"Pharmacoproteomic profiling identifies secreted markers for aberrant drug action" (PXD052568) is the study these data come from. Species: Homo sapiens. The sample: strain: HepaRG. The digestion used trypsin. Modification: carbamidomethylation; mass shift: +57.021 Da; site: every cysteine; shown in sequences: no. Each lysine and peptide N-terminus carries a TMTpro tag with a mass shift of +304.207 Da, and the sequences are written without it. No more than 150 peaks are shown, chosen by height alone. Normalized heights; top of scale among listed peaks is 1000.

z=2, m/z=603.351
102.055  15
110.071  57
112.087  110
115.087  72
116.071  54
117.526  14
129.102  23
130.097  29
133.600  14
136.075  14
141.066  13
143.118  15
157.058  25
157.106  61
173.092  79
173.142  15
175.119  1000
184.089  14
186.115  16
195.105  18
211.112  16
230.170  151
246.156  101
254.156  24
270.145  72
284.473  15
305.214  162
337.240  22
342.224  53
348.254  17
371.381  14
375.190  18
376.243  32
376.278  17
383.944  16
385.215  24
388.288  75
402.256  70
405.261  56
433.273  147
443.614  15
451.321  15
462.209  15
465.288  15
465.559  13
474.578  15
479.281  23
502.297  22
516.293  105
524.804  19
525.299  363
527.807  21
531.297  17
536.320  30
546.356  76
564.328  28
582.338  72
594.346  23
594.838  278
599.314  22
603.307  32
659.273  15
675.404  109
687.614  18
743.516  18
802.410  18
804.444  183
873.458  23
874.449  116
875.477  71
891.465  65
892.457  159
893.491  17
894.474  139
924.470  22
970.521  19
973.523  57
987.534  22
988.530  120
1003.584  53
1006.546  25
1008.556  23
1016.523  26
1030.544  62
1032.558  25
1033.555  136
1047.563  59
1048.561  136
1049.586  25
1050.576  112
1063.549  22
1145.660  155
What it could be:
#1 QLEEARR	fairly confident
Mods: only the fixed ones | Chemical formula: C44[13C]7H89N15[15N]2O16 | Backbone bonds with an ion: 6 of 6 | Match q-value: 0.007 | Stretches of unproven order: none
Explained peaks: 102.055 -> imm(E); 112.087 -> imm(R-NH3); 175.119 -> y1; 305.214 -> intact tag; 402.256 -> y3; 433.273 -> b1; 516.293 -> b6²⁺; 531.297 -> y4; 546.356 -> b2; 594.346 -> prec-H2O²⁺; 594.838 -> prec-NH3²⁺; 675.404 -> b3; 804.444 -> b4; 875.477 -> b5